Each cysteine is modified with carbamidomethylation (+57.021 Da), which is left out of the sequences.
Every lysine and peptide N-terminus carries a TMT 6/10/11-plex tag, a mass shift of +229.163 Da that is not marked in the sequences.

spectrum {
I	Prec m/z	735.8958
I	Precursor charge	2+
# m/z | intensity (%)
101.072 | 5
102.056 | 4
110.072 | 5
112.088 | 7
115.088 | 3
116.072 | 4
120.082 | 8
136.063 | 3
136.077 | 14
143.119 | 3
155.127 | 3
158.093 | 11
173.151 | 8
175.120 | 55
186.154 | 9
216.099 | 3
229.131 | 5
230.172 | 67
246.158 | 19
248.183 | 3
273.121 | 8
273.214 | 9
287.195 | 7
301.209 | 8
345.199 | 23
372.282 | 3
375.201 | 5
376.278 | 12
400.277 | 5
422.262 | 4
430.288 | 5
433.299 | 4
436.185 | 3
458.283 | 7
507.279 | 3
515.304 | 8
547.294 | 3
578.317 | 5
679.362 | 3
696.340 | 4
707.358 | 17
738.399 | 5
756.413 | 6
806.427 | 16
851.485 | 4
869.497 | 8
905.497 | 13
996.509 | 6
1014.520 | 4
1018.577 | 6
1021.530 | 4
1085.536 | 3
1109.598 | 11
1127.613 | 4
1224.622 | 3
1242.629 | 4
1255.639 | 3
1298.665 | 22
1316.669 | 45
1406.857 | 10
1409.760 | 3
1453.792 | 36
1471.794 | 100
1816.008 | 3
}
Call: GYGAEVVLYDR (prob. 99%)
Modifications: only the fixed ones
Molecular formula: C64[13C]4H104N15[15N]O20
Matched intensity: 35%
Bond coverage: 9 of 10
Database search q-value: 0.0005
Taxon: Cupriavidus necator
Precursor neutral mass: 1469.777 Da
Matched peaks: 175.120 [y(1)]; 1021.530 [y(9)]; 287.195 [b(1)]; 507.279 [b(3)]; 578.317 [b(4)]; 707.358 [b(5)]; 806.427 [b(6)]; 905.497 [b(7)]; 1018.577 [b(8)]; 158.093 [y(1)-NH3]; 273.121 [y(2)-NH3]; 436.185 [y(3)-NH3]; 422.262 [a(2)]; 679.362 [a(5)]; 102.056 [imm. E]; 112.088 [imm. R-NH3]; 136.077 [imm. Y]; 230.172 [intact tag]

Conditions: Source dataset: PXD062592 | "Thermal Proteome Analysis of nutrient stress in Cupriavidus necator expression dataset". The sample is from Cupriavidus necator H16. Protease used: trypsin. The mass spectrometer used for acquisition was Q Exactive. Where isotope peaks gave a fragment's charge, it was converted to its singly charged m/z.